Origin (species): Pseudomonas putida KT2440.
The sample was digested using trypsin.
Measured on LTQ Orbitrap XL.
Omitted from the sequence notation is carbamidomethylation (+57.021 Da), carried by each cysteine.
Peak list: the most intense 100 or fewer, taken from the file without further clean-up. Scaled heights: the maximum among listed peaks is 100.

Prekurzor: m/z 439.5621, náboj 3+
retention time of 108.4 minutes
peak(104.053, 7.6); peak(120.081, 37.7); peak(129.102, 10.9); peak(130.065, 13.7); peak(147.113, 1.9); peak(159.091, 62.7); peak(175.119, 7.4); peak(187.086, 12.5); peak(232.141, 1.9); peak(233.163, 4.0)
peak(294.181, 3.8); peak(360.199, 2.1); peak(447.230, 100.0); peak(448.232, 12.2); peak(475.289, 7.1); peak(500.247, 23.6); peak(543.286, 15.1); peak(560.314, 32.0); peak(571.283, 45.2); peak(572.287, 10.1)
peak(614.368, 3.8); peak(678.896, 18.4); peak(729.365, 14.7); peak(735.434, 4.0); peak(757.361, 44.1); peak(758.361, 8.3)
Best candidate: RDVEAWISQGR
Match confidence: 0.99
Mods: none; Chemical formula: C56H89N19O18; Monoisotopic mass: 1315.6633 Da; Precursor mass error: +0.9 ppm; Explained intensity: 75%; Source protein: Pseudouridine synthase (rluB, A0A140FWP7); Taxon: Pseudomonas putida
Fragment ions:
| m/z | ion |
|---|---|
| 175.119 | y1+ |
| 232.141 | y2+ |
| 360.199 | y3+ |
| 447.230 | y4+ |
| 560.314 | y5+ |
| 500.247 | b4+ |
| 571.283 | b5+ |
| 757.361 | b6+ |
| 543.286 | y5-NH3+ |
| 729.365 | y6-NH3+ |
| 159.091 | Imm-W |
| 448.232 | y4+ M+1 |
| 572.287 | b5+ M+1 |
| 758.361 | b6+ M+1 |